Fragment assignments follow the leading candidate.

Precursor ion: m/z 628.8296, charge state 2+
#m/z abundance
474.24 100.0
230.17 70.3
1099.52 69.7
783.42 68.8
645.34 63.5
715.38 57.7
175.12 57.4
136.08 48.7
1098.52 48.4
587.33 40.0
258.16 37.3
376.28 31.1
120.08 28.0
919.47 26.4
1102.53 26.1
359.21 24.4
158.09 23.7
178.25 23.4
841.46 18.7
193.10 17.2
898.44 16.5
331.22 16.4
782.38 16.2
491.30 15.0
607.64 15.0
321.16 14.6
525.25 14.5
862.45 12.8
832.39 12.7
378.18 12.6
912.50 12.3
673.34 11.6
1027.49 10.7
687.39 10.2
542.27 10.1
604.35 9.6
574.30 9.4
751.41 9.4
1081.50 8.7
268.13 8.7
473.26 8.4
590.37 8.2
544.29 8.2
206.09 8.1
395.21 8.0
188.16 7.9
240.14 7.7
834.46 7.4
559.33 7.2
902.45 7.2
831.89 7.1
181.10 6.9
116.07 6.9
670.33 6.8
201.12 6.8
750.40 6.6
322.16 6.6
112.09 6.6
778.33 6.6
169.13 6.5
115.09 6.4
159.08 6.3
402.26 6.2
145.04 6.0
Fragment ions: y_1 +R at 175.12, y_3 +GY at 395.21, y_4 +F at 542.27, y_5 +Q at 670.33, y_6 +I at 783.42, y_7 +D at 898.44, b_1 +[TMT6plex]-E at 359.21, b_2 +D at 474.24, b_3 +I at 587.33, b_4 +Q at 715.38, b_5 +F at 862.45, b_6 +G at 919.47, y_1-NH3 at 158.09, y_2-NH3 at 321.16, y_3-NH3 at 378.18, y_4-NH3 at 525.25, b_6-NH3 at 902.45, a_1 at 331.22, a_3 at 559.33, a_4 at 687.39, a_5 at 834.46, imm(R-NH3) at 112.09, imm(F) at 120.08, imm(Y) at 136.08, tag ion at 230.17
Peptide candidates:
#1 [TMT6plex]-EDIQFGYR: 0.99
Modifications: a TMT 6/10/11-plex tag on the N-terminus
Molecular formula: C54[13C]4H86N13[15N]O17
Calculated mass: 1255.6400 Da
Precursor error: +3.7 ppm
Share of listed intensity explained: 54%
Bonds covered: 7 of 7
Protein match: UDP-N-acetylenolpyruvoylglucosamine reductase (murB, B8FT55)
Species: Desulfitobacterium hafniense
Observed mass: 1255.645 Da
Stretches of unproven order: none

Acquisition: The sample analysed here came from Desulfitobacterium hafniense DCB-2. The sample: strain: DCB-2; material: cells; extract: OFF-Gel peptide fraction; fraction: 01. Digestion: trypsin. Instrument: Orbitrap Fusion Lumos; fragmentation: HCD.